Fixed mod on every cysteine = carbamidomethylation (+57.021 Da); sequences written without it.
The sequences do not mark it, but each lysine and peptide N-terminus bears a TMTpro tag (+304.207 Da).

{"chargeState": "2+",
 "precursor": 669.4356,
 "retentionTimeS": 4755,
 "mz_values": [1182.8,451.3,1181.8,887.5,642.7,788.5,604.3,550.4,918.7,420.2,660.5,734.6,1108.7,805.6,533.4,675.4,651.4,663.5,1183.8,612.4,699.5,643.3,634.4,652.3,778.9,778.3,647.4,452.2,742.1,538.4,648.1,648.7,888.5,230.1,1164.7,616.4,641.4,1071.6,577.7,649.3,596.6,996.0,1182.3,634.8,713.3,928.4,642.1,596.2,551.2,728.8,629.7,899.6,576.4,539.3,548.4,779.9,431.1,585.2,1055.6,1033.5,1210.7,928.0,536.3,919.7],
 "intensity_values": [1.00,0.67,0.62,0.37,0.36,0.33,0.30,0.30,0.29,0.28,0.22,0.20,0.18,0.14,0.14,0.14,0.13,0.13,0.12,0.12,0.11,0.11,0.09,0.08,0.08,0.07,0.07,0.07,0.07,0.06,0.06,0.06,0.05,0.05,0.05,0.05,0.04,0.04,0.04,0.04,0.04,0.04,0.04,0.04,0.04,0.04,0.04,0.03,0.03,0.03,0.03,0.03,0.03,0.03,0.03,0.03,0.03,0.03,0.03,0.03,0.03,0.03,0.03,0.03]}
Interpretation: DLAALVK, confident, 99%
Mods: only the fixed ones
Monoisotopic mass: 1336.8575 Da
Error: -0.7 ppm
Share of listed intensity explained: 46%
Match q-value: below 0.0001
Protein's organism: Streptomyces formicae
Measured neutral mass: 1336.857 Da
Peaks accounted for:
y1	451.3
b6	887.5
b5	788.5
b3	604.3
y2	550.4
y6	918.7
b1	420.2
parent-18^2	660.5
y4	734.6
y5	805.6
b2	533.4
b4	675.4
y3	663.5
y1 iso1	452.2
b6 iso1	888.5
y2 iso1	551.2
a3	576.4
y6 iso1	919.7

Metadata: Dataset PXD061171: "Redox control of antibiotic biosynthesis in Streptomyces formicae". Sample from Streptomyces formicae. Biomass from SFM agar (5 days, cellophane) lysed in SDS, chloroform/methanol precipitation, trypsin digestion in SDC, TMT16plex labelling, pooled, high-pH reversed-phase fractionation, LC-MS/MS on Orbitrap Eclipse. Recorded for this sample: material: whole-cell biomass; medium: SFM agar; time: 5 days growth. The proteins were cleaved with trypsin. MS instrument: Orbitrap Eclipse | fragmentation: CID. Low-resolution MS/MS; allow 0.5 m/z on fragment masses.